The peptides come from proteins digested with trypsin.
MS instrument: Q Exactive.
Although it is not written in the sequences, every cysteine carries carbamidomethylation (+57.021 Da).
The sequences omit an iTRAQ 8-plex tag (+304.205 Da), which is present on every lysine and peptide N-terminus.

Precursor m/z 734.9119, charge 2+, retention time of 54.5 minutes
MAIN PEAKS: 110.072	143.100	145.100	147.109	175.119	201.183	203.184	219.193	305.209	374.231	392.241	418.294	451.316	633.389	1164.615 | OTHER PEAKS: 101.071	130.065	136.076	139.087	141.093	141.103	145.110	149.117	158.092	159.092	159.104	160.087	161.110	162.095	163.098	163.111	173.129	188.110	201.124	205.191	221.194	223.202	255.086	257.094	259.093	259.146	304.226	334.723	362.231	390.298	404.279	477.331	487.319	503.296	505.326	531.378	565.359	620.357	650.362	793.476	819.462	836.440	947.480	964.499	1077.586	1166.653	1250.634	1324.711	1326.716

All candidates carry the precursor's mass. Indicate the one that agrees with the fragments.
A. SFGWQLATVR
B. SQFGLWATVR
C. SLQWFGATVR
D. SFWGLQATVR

It's C: SLQWFGATVR. Per candidate, the matched b and y ions number 3 for A, 3 for B, 10 for C and 3 for D.

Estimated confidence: 99%
Matched peaks:
101.071,imm(Q)
158.092,y1-NH3
159.092,imm(W)
175.119,y1
392.241,b1
477.331,a2
487.319,b2-H2O
503.296,y5
505.326,b2
633.389,b3
650.362,y6
819.462,b4
836.440,y7
947.480,y8-NH3
964.499,y8
1077.586,y9